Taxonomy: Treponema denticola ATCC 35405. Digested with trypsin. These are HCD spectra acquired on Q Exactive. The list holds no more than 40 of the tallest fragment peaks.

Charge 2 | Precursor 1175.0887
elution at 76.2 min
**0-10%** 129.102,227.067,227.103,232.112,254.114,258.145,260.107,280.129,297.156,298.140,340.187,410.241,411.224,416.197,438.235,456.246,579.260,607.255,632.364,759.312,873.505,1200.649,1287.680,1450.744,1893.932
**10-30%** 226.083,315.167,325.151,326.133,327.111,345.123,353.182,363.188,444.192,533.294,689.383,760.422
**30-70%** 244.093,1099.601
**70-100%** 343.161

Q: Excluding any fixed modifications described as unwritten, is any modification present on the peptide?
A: Yep: carbamidomethylation on C7.

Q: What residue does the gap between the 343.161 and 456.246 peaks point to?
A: Observed 113.085, residue mass 113.084, matched to leucine or isoleucine (L/I).

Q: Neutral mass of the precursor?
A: Applying (m/z − 1.00728) × 2 yields 2348.163 Da.

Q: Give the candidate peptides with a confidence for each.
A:
1. QDVIPSC(+57.02)VYSTPEIAGVGLSEK, probability 0.99

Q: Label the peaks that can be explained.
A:
| m/z | ion |
|---|---|
| 129.102 | y1-H2O |
| 226.083 | b2-H2O |
| 227.067 | b2-NH3 |
| 227.103 | int PE |
| 232.112 | int C(+57.02)V-CO |
| 244.093 | b2 |
| 258.145 | y2-H2O |
| 260.107 | int C(+57.02)V |
| 315.167 | a3 |
| 325.151 | b3-H2O |
| 326.133 | b3-NH3 |
| 327.111 | int PSC(+57.02)-H2O |
| 340.187 | int PEI |
| 343.161 | b3 |
| 345.123 | int PSC(+57.02) |
| 363.188 | y3 |
| 411.224 | int PEIA |
| 438.235 | b4-H2O |
| 444.192 | int PSC(+57.02)V |
| 456.246 | b4 |
| 533.294 | y5 |
| 607.255 | int PSC(+57.02)VY |
| 632.364 | y6 |
| 689.383 | y7 |
| 760.422 | y8 |
| 873.505 | y9 |
| 1099.601 | y11 |
| 1200.649 | y12 |
| 1287.680 | y13 |
| 1450.744 | y14 |
| 1893.932 | y18 |

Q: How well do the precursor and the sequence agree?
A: m/z (calc) = 1175.0858; error = +2.5 ppm.

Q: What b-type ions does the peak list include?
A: b2, b3 and b4.

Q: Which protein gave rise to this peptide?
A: Dihydrolipoyl dehydrogenase (lpdA, Q73M80), residues 328 to 349.